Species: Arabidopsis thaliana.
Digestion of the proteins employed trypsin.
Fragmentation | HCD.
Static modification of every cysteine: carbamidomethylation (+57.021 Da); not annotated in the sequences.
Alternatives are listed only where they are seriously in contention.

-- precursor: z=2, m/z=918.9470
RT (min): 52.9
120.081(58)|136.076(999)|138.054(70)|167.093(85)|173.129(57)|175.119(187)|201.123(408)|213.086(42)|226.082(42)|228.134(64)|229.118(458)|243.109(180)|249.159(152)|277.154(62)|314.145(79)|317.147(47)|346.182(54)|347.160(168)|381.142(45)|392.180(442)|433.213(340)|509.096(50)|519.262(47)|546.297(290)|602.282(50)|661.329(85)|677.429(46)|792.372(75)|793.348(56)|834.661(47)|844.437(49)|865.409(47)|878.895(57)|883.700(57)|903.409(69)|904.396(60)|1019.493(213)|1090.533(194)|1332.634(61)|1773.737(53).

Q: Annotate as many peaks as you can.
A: 175.119 (y1 +R), 346.182 (y3 +GN), 433.213 (y4 +S), 546.297 (y5 +I), 661.329 (y6 +D), 792.372 (y7 +M), 1019.493 (y9 +VQ), 1090.533 (y10 +A), 1332.634 (y12 +NQ), 229.118 (b2 +DL), 392.180 (b3 +Y), 903.409 (y8-17), 602.282 (b5-17), 201.123 (a2), 228.134 (internal IN), 243.109 (internal NQ), 249.159 (internal LY-28), 277.154 (internal LY), 314.145 (internal NQA), 136.076 (imm. Y)

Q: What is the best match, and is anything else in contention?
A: DLYINQAVQMDISGNR
Confidence: 0.99

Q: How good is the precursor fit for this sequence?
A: Since the calculated m/z is 918.9491, the error works out to -2.3 ppm.

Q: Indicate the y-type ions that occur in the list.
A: y1, y3, y4, y5, y6, y7, y9, y10 and y12.